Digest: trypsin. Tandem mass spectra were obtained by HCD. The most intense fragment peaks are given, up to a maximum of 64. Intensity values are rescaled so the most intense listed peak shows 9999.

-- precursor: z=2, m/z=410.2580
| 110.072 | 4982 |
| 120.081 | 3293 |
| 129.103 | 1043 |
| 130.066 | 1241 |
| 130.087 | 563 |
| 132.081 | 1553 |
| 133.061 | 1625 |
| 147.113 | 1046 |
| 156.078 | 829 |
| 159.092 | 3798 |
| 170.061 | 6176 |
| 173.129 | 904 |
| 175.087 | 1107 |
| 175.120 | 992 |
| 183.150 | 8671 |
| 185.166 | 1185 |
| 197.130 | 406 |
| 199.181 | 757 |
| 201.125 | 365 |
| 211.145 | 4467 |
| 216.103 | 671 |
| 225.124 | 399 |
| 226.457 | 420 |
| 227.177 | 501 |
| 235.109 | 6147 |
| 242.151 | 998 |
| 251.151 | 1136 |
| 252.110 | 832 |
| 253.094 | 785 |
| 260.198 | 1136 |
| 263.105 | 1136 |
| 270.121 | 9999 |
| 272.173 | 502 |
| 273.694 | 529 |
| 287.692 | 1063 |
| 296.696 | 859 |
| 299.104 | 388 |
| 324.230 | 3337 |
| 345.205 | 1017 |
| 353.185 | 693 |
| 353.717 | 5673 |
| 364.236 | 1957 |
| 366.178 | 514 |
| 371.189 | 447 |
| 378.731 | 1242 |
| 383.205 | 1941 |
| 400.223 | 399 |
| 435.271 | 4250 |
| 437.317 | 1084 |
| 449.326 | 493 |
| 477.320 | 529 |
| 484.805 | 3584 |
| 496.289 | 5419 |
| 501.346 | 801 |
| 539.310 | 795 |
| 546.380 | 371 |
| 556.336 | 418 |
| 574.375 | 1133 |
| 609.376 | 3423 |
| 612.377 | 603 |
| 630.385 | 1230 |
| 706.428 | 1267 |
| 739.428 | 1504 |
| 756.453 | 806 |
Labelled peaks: 156.08 y(1), 496.29 y(4), 609.38 y(5), 706.43 y(6), 353.72 y(6)++, 211.15 b(2), 324.23 b(3), 251.15 y(2)-H2O, 345.21 y(6)-NH3++, 183.15 a(2), 110.07 imm. H
Interpretation: LPIQVLH
Reliability: 30%
Runners-up: IPLQVLH, 30%; LPLQVIH, 30%
The I/L forms fit the peaks equally well.
Measured neutral mass: 818.501 Da